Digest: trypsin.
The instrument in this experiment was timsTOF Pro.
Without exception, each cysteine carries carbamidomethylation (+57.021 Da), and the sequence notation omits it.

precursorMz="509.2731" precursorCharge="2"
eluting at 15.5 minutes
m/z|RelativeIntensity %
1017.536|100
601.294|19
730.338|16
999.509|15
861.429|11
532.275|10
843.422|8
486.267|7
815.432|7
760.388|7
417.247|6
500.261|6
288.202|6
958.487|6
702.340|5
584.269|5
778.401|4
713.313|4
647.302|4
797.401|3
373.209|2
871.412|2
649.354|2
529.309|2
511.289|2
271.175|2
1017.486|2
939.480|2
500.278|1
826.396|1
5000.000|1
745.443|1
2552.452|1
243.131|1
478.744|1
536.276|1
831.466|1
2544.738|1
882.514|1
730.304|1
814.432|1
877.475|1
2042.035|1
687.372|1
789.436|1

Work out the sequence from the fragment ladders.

Precursor at m/z 509.2731 and 2+, hence neutral mass 1016.532 Da.

y fragments, read from the C-terminus, starting with one water and one proton (19.018):
y2 288.202: +269.184 = a gap that may be L/I + R (this step gives no order)
y3 417.247: +129.045 = E
y4 532.275: +115.028 = D
y5 647.302: +115.027 = D
y6 760.388: +113.086 = L/I
y7 861.429: +101.041 = T
From the last y ion to the intact peptide (MH+): 156.11 = R

b ladder from the N-terminus, baseline proton = 1.007:
b? 486.267: +485.260 = a gap that this step does not resolve
b? 601.294: +115.027 = D
b? 730.338: +129.044 = E
b? 843.422: +113.084 = L/I
MH+ less water exceeds the last b ion by 156.11, corresponding to R

Peptide: RTIDDELR | calculated mass: 1016.525 Da. The mass differences alone cannot distinguish L from I.

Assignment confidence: 99%
Labelled peaks: y2-NH3 = 271.175 | y2 = 288.202 | y3 = 417.247 | b4 = 486.267 | p-H2O++ = 500.261 | y4 = 532.275 | b5-NH3 = 584.269 | b5 = 601.294 | y5 = 647.302 | a6 = 702.340 | b6-NH3 = 713.313 | b6 = 730.338 | y6 = 760.388 | a7 = 815.432 | b7-NH3 = 826.396 | b7 = 843.422 | y7 = 861.429 | p = 1017.536